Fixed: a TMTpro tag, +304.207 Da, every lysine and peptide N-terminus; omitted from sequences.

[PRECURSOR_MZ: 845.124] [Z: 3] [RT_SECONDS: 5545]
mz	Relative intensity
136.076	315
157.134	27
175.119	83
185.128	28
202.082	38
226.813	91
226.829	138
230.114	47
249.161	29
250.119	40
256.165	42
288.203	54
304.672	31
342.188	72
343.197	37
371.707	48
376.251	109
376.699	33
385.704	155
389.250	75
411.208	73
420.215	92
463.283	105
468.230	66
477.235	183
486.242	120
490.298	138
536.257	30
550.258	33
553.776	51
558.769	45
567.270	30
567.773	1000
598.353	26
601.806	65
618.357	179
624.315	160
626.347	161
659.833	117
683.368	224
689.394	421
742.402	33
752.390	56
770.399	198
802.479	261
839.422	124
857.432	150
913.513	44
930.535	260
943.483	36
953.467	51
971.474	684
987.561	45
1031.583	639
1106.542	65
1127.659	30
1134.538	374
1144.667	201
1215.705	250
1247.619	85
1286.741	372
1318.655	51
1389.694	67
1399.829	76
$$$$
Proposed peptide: ASYGSSNYIAAITQLAQTTLR 99%
Explained intensity: 69%; Cleavages seen: 20 of 20; From protein: Putative membrane protein with protease subunit (Bd2675, Q6MJU3); Protein positions: 102-122; Taxon: Bdellovibrio bacteriovorus; Order taken from the database: none
Labelled peaks:
136.076,Y immonium
157.134,internal IA-CO
175.119,y1
185.128,internal IA
202.082,internal SN
230.114,internal TQ
256.165,internal IAA
288.203,y2
343.197,internal ITQ
376.251,b1
389.250,y3
463.283,b2
490.298,y4
598.353,a3
618.357,y5
626.347,b3
683.368,b4
689.394,y6
742.402,a5
752.390,b5-H2O
770.399,b5
802.479,y7
839.422,b6-H2O
857.432,b6
913.513,y8-NH3
930.535,y8
943.483,a7
953.467,b7-H2O
971.474,b7
1031.583,y9
1106.542,a8
1134.538,b8
1144.667,y10
1215.705,y11
1247.619,b9
1286.741,y12
1318.655,b10
1389.694,b11
1399.829,y13

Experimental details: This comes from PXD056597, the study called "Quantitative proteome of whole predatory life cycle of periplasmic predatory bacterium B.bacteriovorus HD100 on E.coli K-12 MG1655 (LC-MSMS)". The sample comes from Bdellovibrio bacteriovorus HD100. The sample: strain: HD100 and K-12 MG1655; material: cell pellet; genotype: wild type; medium: Ca/HEPES buffer. Proteolysis was carried out with trypsin. Which instrument? Orbitrap Fusion Lumos.